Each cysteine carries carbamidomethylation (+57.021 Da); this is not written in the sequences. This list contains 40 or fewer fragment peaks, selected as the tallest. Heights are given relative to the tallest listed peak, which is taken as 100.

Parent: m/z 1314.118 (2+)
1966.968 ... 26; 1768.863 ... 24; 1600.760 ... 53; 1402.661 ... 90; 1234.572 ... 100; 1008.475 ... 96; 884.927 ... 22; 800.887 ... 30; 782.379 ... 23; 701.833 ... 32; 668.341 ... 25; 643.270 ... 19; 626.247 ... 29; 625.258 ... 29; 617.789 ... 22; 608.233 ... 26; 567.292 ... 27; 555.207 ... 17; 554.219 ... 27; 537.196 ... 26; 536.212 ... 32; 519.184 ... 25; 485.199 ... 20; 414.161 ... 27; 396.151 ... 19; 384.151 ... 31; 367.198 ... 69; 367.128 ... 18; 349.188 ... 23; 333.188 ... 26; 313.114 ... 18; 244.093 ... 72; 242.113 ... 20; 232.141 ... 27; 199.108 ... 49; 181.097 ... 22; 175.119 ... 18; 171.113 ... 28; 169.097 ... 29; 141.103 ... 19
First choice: NESTASAPTPAPTPAPEPENTSFTGR
Confidence: almost certain
PTMs: none
Formula: C111H171N31O43
Monoisotopic mass: 2626.2147 Da
Explained intensity: 74%
Protein: Dihydrolipoyllysine-residue acetyltransferase component of pyruvate dehydrogenase complex, mitochondrial (mrp-3, P20285)
Residues: 142-167
Species: Neurospora crassa
Measured neutral mass: 2626.221 Da
Fragment matches:
- y11+, 1234.57
- y9+, 1008.48
- y13+, 1402.66
- b2+, 244.09
- int APTP, 367.20
- y15+, 1600.76
- int PT, 199.11
- y13++, 701.83
- y15++, 800.89
- int AP, 169.10
- int PT-CO, 171.11
- y2+, 232.14
- b4-H2O+, 414.16
- y5+, 567.29
- y3+, 333.19
- y19+, 1966.97
- y6+, 668.34
- y17+, 1768.86
- y7+, 782.38
- int PT-H2O, 181.10
- y17++, 884.93
- b5-H2O+, 485.20
- b7-H2O+, 643.27
- int AP-CO, 141.10
- b3-H2O+, 313.11
- y1+, 175.12

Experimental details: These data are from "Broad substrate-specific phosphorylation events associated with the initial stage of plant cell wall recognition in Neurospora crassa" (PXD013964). The sample comes from Neurospora crassa. Conditions of this sample: strain: FGSC 2489; genotype: wild type; medium: Vogel's salts, pre-grown on 2% sucrose; treatment: D-galacturonic acid + L-rhamnose; dose: 1 mM each; time: 2 minute. Peptides were produced with trypsin as the protease. Which instrument? Q Exactive.